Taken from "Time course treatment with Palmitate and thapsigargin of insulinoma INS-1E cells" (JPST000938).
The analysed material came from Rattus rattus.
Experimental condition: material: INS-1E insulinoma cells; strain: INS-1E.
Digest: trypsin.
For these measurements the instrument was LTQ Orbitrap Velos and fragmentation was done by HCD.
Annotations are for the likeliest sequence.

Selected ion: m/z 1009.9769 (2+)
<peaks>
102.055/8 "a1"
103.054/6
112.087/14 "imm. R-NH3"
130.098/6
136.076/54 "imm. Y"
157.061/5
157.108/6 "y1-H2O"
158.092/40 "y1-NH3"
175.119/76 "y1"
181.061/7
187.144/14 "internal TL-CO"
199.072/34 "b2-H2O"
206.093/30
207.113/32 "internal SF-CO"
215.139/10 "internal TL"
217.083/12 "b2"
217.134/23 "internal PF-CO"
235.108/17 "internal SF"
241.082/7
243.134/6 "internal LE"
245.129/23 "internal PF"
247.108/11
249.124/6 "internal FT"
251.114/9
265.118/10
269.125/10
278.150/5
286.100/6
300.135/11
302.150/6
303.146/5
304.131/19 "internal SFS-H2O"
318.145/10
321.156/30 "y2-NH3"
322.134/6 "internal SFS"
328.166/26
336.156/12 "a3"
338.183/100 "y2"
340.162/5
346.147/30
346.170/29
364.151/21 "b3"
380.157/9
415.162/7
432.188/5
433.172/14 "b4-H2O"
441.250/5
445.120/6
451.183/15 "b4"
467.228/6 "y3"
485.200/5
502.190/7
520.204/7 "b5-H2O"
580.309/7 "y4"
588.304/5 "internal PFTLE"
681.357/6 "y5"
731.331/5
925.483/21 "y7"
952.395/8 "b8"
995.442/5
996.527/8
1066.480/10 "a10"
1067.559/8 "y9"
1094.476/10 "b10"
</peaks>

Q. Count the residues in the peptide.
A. The peptide has 17 residues.

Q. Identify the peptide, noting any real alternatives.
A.
1. (ac)-SSFSSEERAAPFTLEYR | 99%

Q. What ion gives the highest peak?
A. The ion observed at m/z 338.183 is y2. It represents the last 2 residues (YR), charge 1+.

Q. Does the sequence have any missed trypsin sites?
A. Missed after R8; count 1.